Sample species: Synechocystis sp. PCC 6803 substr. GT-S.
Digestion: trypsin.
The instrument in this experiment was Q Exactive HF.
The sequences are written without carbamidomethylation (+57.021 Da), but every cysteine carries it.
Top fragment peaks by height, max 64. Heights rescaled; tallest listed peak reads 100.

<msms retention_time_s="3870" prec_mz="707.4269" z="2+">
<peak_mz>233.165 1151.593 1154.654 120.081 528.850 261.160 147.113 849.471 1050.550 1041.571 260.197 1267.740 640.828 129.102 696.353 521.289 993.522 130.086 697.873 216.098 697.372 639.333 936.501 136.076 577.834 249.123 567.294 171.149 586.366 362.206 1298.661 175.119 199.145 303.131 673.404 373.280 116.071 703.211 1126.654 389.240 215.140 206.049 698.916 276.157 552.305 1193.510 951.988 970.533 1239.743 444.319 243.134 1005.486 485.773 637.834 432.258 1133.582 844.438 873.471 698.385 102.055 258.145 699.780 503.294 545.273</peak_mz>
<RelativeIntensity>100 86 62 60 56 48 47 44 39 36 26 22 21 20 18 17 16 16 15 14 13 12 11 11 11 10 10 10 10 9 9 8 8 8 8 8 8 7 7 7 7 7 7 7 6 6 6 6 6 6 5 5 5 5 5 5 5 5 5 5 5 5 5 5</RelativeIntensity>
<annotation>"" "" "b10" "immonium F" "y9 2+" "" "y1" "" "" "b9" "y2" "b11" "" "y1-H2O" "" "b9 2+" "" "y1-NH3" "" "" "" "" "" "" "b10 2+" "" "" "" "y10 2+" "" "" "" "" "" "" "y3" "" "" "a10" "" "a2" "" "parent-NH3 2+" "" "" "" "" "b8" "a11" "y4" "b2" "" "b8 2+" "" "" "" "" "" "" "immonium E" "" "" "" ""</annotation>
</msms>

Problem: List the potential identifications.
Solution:
* LEDIRFPVALIK | very high, 99%

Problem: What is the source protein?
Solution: Ribulose bisphosphate carboxylase large chain (cbbL, P54205), residues 130 to 141.

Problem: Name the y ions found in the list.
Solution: y1, y2, y3, y4, y9 and y10.

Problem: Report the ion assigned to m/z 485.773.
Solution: What appears at m/z 485.773 is b8 2+, namely the first 8 residues (LEDIRFPV), charge 2+.